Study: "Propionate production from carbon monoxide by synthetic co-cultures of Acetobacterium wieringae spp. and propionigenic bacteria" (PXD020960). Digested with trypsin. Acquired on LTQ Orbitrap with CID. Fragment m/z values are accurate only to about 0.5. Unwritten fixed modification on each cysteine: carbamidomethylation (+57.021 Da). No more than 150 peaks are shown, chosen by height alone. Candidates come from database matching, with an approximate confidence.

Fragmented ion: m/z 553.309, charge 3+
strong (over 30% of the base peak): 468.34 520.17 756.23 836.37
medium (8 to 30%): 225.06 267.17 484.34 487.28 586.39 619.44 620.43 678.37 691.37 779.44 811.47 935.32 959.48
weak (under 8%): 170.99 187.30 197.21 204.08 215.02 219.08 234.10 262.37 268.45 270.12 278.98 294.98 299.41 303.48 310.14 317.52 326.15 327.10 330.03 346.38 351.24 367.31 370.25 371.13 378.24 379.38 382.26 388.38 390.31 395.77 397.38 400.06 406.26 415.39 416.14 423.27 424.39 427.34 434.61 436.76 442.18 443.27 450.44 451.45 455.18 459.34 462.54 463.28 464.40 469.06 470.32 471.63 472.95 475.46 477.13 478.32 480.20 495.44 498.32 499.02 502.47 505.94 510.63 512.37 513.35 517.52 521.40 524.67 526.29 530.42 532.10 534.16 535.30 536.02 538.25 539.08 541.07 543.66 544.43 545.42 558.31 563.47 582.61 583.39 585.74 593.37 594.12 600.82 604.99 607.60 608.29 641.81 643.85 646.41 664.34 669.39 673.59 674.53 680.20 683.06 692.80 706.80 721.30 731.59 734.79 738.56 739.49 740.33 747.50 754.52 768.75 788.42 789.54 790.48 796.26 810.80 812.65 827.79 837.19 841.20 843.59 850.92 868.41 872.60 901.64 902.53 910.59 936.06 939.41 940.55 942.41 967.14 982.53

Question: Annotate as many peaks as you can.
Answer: 563.47 y5, 620.43 y6 +G, 691.37 y7 +A, 790.48 y8 +V, 868.41 b9, 484.34 b10^2+ +V, 520.17 b11^2+ +A, 678.37 b14^2+ +GIM[+15.9949], 756.23 b16^2+ +GV

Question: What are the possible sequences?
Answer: KGDVLGVAQVAGIM[+15.9949]GVK [90%]

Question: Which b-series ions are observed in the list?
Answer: b9, b10, b11, b14 and b16.

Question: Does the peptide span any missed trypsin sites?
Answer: The number of missed sites is 1: after K1.

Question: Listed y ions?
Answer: y5, y6, y7 and y8.

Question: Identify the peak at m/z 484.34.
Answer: The peak at m/z 484.34 is the ion b10^2+, which here means the first 10 residues (KGDVLGVAQV), charge 2+.